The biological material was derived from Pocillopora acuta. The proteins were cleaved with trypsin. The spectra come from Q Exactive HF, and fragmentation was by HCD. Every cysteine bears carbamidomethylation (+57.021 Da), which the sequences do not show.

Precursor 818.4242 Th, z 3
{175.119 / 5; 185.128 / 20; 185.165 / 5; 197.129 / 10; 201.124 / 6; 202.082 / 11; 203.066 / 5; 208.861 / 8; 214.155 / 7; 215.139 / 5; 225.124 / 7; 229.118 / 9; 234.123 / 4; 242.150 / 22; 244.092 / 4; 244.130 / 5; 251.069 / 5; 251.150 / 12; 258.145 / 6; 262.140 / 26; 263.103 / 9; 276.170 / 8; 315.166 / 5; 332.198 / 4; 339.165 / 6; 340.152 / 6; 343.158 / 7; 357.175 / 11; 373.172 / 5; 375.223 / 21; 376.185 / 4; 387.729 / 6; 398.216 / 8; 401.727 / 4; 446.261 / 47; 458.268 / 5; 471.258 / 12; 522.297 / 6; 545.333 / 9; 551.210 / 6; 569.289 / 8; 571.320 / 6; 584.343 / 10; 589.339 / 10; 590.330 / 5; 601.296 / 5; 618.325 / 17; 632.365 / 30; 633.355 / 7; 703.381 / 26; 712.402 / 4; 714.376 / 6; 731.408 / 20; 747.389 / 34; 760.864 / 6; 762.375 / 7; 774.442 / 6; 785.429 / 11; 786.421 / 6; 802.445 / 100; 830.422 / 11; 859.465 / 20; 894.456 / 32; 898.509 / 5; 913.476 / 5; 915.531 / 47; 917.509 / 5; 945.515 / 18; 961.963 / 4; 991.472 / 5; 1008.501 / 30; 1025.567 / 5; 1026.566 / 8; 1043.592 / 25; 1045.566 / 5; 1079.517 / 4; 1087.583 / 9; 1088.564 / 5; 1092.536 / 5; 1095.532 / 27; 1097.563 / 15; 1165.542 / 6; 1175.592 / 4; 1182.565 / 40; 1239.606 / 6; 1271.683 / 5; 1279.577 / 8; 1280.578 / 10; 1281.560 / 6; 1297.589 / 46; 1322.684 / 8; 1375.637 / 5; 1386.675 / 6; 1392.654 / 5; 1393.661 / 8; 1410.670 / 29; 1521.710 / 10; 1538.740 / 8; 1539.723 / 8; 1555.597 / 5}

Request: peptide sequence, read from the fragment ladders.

Precursor (3+) at m/z 818.4242: neutral mass 2452.251 Da.

y series read C-terminus first; origin at water plus a proton (19.018):
y2 262.140: +243.122 = a gap that may be D + K, or R + S (this step gives no order)
y3 375.223: +113.083 = L/I
y4 446.261: +71.038 = A
y5 545.333: +99.072 = V
y6 632.365: +87.032 = S
y7 747.389: +115.024 = D
y8 894.456: +147.067 = F
y9 1008.501: +114.045 = N
y10 1095.532: +87.031 = S
y11 1182.565: +87.033 = S
y12 1297.589: +115.024 = D
y13 1410.670: +113.081 = L/I
y14 1538.740: +128.070 = Q
Last y ion to MH+: 914.52 = a gap of unknown composition

b series (read from the N-terminus; start 1.007, a proton):
b2 185.128: +184.121 = a gap that may be A + L/I (this step gives no order)
b3 332.198: +147.070 = F
b5 589.339: +257.141 = a gap that may be E + K, or R + T (this step gives no order)
b6 703.381: +114.042 = N
b7 802.445: +99.064 = V
b8 915.531: +113.086 = L/I
b9 1043.592: +128.061 = Q

That gives {184.121}F{257.141}NVLQLDSSNFDSVAL{243.122}; these steps do not settle the rest. L stands for leucine or isoleucine, which have the same mass.

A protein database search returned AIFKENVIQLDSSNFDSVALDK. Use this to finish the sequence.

AI weighs 184.121, for the gap of 184.121.
KE weighs 257.138, for the gap of 257.141.
DK weighs 243.122, for the gap of 243.122.
Calculated mass 2452.249 Da; observed 2452.251 Da.

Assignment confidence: 0.99
Annotated peaks: 802.445 is b7, 446.261 is y4, 915.531 is b8, 1297.589 is y12, 1182.565 is y11, 747.389 is y7, 894.456 is y8, 1008.501 is y9, 632.365 is y6, 1410.670 is y13, 1095.532 is y10, 703.381 is b6, 262.140 is y2, 1043.592 is b9, 242.150 is internal IQ, 375.223 is y3, 185.128 is b2, 471.258 is internal KENV, 202.082 is internal SN, 357.175 is internal QLD, 1280.578 is y12-H2O M+1, 1521.710 is y14-NH3, 589.339 is b5, 229.118 is internal LD, 263.103 is internal FD, 545.333 is y5, 1279.577 is y12-H2O, 276.170 is internal FK, 1538.740 is y14, 1026.566 is b9-NH3, 1393.661 is y13-NH3, 343.158 is internal ENV, 214.155 is internal IQ-CO, 522.297 is b9^2, 760.864 is y14-H2O^2, 1165.542 is y11-NH3, 201.124 is internal LD-CO, 571.320 is b5-H2O, 714.376 is b13-H2O^2, 258.145 is internal KE, 458.268 is b8^2, 1392.654 is y13-H2O, 203.066 is internal DS, 244.130 is y2-H2O, 991.472 is y9-NH3, 373.172 is internal DSVA, 898.509 is b8-NH3, 244.092 is internal EN, 401.727 is b7^2, 332.198 is b3